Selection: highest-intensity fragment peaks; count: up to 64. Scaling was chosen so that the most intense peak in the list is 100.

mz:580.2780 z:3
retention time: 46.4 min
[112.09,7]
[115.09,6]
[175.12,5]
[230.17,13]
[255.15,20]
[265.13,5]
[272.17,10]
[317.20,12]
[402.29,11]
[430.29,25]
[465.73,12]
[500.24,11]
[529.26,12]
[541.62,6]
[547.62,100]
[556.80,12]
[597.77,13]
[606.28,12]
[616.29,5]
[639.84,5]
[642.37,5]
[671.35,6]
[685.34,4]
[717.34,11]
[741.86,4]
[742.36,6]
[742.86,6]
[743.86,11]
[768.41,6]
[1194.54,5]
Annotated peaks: 112.09 -> immonium R-NH3; 175.12 -> y1; 230.17 -> tag ion; 255.15 -> y2-NH3; 265.13 -> y4++; 272.17 -> y2; 317.20 -> b1; 402.29 -> a2; 430.29 -> b2; 465.73 -> y8++; 500.24 -> y9-H3PO4++; 529.26 -> y4; 547.62 -> precursor-H3PO4+++; 556.80 -> b9-H3PO4++; 606.28 -> y11-H3PO4++; 616.29 -> y5; 642.37 -> b4; 685.34 -> b11-H3PO4++; 717.34 -> y6; 768.41 -> b6-H3PO4
Candidate sequences:
  (tmt)-SLPDS(ph)GRTSPC(cam)PR 0.98
Modified residues: a TMT 6/10/11-plex tag on the N-terminus, phosphorylation on S5 and carbamidomethylation on C11
Calculated monoisotopic mass: 1737.8072 Da
Explained intensity: 82%
Neutral mass: 1737.812 Da

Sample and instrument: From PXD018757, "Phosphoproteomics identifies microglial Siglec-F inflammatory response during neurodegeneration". The sample derives from Mus musculus. Enzymatic digestion was performed using trypsin. Fragmentation: HCD.